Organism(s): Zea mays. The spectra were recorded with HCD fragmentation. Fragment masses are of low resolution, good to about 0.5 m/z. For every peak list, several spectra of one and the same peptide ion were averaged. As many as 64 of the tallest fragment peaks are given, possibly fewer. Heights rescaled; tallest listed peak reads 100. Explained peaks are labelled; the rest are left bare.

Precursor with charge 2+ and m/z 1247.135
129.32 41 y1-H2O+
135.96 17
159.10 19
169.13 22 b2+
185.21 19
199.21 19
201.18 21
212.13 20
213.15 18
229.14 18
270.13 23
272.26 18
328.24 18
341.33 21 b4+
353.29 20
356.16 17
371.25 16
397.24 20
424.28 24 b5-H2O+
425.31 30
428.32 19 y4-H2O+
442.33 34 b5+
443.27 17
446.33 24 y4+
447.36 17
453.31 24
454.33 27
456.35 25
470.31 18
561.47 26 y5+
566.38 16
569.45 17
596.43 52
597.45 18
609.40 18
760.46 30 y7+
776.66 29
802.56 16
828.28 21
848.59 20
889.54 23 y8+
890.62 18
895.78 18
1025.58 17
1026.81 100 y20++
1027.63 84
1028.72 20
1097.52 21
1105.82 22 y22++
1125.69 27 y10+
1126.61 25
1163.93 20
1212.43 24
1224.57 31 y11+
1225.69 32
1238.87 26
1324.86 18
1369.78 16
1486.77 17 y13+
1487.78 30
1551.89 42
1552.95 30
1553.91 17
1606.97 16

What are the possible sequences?
APDGTPAGGGLLYVVVHEAQDLEGK, almost certain

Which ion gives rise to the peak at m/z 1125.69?
The peak at m/z 1125.69 belongs to y10+, i.e. the last 10 residues (VHEAQDLEGK), charge 1+.

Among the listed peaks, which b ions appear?
b2, b4 and b5.